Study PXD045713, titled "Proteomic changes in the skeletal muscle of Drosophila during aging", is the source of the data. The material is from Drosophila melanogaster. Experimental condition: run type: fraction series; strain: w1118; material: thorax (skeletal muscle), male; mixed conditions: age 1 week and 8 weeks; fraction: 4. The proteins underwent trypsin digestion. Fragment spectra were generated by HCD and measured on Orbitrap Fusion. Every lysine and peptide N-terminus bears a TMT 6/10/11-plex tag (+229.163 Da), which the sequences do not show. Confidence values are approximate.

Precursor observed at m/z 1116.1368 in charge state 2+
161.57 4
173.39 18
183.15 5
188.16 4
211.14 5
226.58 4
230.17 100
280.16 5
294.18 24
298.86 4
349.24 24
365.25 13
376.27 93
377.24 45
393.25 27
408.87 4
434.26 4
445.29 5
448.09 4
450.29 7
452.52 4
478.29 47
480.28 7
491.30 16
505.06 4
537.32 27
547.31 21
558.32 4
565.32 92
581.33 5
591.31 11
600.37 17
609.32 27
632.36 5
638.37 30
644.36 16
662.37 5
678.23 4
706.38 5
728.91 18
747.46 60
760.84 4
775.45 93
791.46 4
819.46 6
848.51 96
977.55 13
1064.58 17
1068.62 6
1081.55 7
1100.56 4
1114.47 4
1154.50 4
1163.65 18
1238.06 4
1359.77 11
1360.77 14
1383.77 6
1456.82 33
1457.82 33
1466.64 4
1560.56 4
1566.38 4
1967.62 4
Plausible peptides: {"FTSPLPPVVSEPIFDK": "99%"}
Modifications: only the fixed ones
Precursor error: -2.9 ppm
Matched intensity: 85%
Backbone bonds with an ion: 13 of 15
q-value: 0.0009
From protein: Embryonic polarity protein dorsal (dl, P15330)
Protein's organism: Drosophila melanogaster
Neutral mass: 2230.259 Da
Assignments:
376.27: y1
491.30: y2
638.37: y3
848.51: y5
977.55: y6
1064.58: y7
1163.65: y8
1359.77: y10
1456.82: y11
728.91: y11++
377.24: b1
478.29: b2
565.32: b3
662.37: b4
775.45: b5
1068.62: b8
1383.77: b11
547.31: b3-H2O
644.36: b4-H2O
349.24: a1
450.29: a2
537.32: a3
747.46: a5
183.15: PL-CO internal
211.14: PL internal
294.18: PPV internal
393.25: PPVV internal
480.28: PPVVS internal
609.32: PPVVSE internal
230.17: intact tag
1360.77: y10 13C
1457.82: y11 13C